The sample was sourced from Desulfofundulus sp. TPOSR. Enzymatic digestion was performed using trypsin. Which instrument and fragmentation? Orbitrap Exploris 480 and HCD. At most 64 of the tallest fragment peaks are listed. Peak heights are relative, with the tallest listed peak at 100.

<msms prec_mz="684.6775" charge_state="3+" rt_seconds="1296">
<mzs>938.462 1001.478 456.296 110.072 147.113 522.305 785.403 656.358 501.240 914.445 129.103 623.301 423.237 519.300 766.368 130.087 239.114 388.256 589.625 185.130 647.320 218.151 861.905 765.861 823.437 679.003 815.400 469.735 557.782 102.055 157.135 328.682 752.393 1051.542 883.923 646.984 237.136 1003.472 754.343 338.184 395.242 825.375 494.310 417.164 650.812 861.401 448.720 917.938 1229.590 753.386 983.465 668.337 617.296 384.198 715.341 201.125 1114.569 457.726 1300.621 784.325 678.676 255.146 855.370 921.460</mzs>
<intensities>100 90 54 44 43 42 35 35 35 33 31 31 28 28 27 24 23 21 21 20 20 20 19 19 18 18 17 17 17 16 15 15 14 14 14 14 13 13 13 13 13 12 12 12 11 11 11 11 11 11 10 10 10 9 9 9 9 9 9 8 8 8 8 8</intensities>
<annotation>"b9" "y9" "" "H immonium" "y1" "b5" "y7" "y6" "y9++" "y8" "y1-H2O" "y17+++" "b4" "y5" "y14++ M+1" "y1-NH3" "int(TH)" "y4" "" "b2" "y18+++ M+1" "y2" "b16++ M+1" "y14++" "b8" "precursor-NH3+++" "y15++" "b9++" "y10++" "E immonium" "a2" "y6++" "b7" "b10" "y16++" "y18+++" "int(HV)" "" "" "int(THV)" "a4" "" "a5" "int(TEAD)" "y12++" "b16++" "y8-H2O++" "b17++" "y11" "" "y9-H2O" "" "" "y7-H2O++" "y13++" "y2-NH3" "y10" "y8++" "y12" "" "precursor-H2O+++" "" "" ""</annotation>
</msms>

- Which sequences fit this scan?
  IATHVTEADISEEHMGLAK - almost certain